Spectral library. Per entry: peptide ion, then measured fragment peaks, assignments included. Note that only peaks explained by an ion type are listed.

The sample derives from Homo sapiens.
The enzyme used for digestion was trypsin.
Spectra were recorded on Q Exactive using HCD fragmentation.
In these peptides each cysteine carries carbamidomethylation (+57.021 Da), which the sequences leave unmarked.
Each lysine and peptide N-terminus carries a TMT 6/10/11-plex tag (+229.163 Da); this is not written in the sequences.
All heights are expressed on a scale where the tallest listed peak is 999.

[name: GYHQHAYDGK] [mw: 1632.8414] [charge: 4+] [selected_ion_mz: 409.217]
m/z (Th),I(rel),annotation
136.0757,932,Y immonium
230.1699,999,intact tag
287.1915,141,b1+
358.1895,306,b4++
376.2756,678,y1+
418.2056,137,b5-NH3++
422.2597,202,a2+
426.7179,438,b5++
433.2970,722,y2+
450.2540,235,b2+
462.2378,160,b6++
530.3138,175,y3-H2O+
548.3251,418,y3+
559.3182,157,a3+
587.3126,555,b3+
687.3779,140,a4+
715.3716,652,b4+
Chance of being right: 99%

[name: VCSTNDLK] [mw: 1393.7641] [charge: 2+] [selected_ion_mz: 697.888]
m/z (Th),I(rel),annotation
230.1699,999,intact tag
248.0695,15,int. CS
301.2436,299,a1+
329.2383,263,b1+
376.2752,344,y1+
461.2741,49,a2+
489.2683,169,b2+
489.3594,560,y2+
548.3071,27,a3+
576.3005,72,b3+
604.3881,82,y3+
649.3533,49,a4+
659.3403,17,b4-H2O+
677.3430,97,b4+
688.8823,53,precursor-H2O++
689.3743,58,precursor-NH3++
718.4282,68,y4+
791.3947,28,b5+
819.4774,78,y5+
906.4186,560,b6+
906.5077,82,y6+
991.5078,14,a7+
1019.5071,88,b7+
1048.5355,16,y7-H2O+
1049.5156,28,y7-NH3+
1066.5385,186,y7+
Chance of being right: 99%

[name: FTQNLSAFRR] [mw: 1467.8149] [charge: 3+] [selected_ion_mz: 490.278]
m/z (Th),I(rel),annotation
120.0810,504,F immonium
158.0923,81,y1-NH3+
175.1190,836,y1+
230.1134,98,int. TQ
230.1701,999,intact tag
318.6828,69,y5++
349.2434,195,a1+
377.2383,436,b1+
450.2924,102,a2+
460.2757,252,b2-H2O+
461.2615,177,y3-NH3+
478.2867,574,b2+
484.6041,93,precursor-NH3+++
532.2991,371,y4-NH3+
546.7974,153,y9++
549.3246,107,y4+
578.3510,130,a3+
588.3361,72,b3-H2O+
606.3452,791,b3+
618.3469,74,y5-H2O+
619.3305,561,y5-NH3+
636.3569,274,y5+
692.3918,173,a4+
703.3625,107,b4-NH3+
720.3882,808,b4+
732.4155,83,y6-NH3+
846.4587,162,y7-NH3+
974.5176,77,b7-NH3+
1075.5660,72,y9-NH3+
Chance of being right: 98%

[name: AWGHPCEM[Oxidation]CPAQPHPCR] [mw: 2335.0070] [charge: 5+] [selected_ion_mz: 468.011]
m/z (Th),I(rel),annotation
141.1022,84,int. PA-CO
159.0919,146,W immonium
169.0975,70,int. PA
175.1190,299,y1+
207.1241,212,int. HP-CO
216.6052,119,y3++
230.0959,121,int. PC-CO
230.1704,438,intact tag
235.1189,196,int. HP
258.0905,218,int. PC
273.2126,75,a1+
285.1341,105,y4++
297.1561,113,int. PAQ
301.2072,251,b1+
318.1237,71,y2-NH3+
333.6611,135,y5++
335.1499,124,y2+
341.1880,160,b4++
415.1758,149,y3-NH3+
432.2026,999,y3+
459.2907,68,a2+
469.7291,92,b6++
487.2869,234,b2+
544.3083,881,b3+
569.2611,146,y4+
653.3752,183,a4+
666.3141,704,y5+
681.3676,255,b4+
865.4108,82,y7+
Chance of being right: 90%

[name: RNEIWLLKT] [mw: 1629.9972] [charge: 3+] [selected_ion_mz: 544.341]
m/z (Th),I(rel),annotation
159.0918,503,W immonium
230.1704,999,intact tag
287.1916,212,y3-NH3++
315.1825,607,b3++
371.7237,154,b4++
464.7639,286,b5++
477.3239,347,y2+
521.3052,242,b6++
577.8483,122,b7++
590.4077,381,y3+
612.3318,284,b3-NH3+
629.3549,154,b3+
703.4919,217,y4+
725.4163,218,b4-NH3+
742.4397,144,b4+
889.5707,87,y5+
911.4940,104,b5-NH3+
928.5211,113,b5+
1013.6108,106,a6+
1041.6024,101,b6+
Chance of being right: 99%